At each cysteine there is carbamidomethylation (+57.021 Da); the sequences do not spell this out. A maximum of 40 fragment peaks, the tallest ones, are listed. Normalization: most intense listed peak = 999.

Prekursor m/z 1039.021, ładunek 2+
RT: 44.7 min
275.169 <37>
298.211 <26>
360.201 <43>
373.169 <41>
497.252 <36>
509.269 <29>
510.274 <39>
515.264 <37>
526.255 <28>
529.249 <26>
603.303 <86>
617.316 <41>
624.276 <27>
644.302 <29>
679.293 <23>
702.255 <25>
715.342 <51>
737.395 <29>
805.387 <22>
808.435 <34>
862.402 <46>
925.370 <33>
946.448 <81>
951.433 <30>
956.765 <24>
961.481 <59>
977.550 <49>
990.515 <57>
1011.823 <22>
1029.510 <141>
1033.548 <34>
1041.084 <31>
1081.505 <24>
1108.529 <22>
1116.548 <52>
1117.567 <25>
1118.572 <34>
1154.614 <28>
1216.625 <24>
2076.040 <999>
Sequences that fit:
1. GVAWTEAFVGLNQTGWGQR - very likely
Bond coverage: 8 of 18
From protein: DUF2490 domain-containing protein (CCNA_01347, A0A0H3C723)
Residues: 172-190
Species: Caulobacter vibrioides
Residues whose order the peaks leave open: G1-T5, G10-L11, N12-T14, G15-W16, G17-R19
Peak annotations: 360.201 is y3; 603.303 is y5; 946.448 is y8; 1116.548 is y10; 515.264 is b5; 644.302 is b6; 715.342 is b7; 862.402 is b8; 961.481 is b9; 529.249 is y4-NH3; 497.252 is b5-H2O

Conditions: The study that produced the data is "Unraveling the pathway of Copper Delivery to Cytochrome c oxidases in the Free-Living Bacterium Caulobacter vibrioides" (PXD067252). The sample was sourced from Caulobacter vibrioides NA1000. The sample: strain: NA1000; material: whole cells. The digest was prepared with trypsin. Tandem mass spectra were obtained on timsTOF Pro.